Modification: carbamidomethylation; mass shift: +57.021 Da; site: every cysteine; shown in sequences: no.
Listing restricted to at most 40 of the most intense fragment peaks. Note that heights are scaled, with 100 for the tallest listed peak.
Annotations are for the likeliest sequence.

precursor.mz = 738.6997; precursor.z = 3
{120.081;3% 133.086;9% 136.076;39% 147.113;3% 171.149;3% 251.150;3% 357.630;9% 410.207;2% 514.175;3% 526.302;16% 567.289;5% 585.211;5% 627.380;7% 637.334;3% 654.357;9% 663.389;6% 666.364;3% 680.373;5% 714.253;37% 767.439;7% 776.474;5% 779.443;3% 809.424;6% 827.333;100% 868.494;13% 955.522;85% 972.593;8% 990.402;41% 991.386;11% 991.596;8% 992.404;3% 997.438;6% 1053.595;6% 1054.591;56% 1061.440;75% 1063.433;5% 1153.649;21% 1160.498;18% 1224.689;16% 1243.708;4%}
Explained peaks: 147.113 (y1) | 526.302 (y4) | 654.357 (y5) | 767.439 (y6) | 868.494 (y7) | 955.522 (y8) | 1054.591 (y9) | 1153.649 (y10) | 1224.689 (y11) | 514.175 (b4) | 585.211 (b5) | 714.253 (b6) | 357.630 (b6++) | 827.333 (b7) | 990.402 (b8) | 1061.440 (b9) | 1160.498 (b10) | 637.334 (y5-NH3) | 997.438 (b9-CH4SO) | 251.150 (internal HL) | 136.076 (imm(Y))
Best match: HDNM(+15.99)AELYAVVSTLQHLEK
Confidence: confident
Chemical formula: C96H152N26O32S | Theoretical neutral mass: 2213.0787 Da | Backbone bonds with an ion: 13 of 18 | Precursor neutral mass: 2213.077 Da | Residues whose order the peaks leave open: H1-M4, H16-E18

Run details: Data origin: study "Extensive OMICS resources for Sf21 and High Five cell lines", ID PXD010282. Species in the dataset: Spodoptera frugiperda and Trichoplusia ni. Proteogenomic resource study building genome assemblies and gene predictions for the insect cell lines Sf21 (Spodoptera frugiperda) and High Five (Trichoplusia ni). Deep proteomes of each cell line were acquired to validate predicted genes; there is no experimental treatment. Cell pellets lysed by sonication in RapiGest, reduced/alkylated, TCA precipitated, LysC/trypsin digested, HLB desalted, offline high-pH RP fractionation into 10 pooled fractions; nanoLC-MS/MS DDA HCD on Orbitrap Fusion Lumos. Sample conditions: strain: High Five; material: cells; extract: tryptic peptides, high pH reversed-phase prefractionated; method: MaxQuant Andromeda peak list, HCD FTMS. The proteins were cleaved with trypsin. Processing: isotope clusters collapsed and converted to charge 1; other peaks left as measured.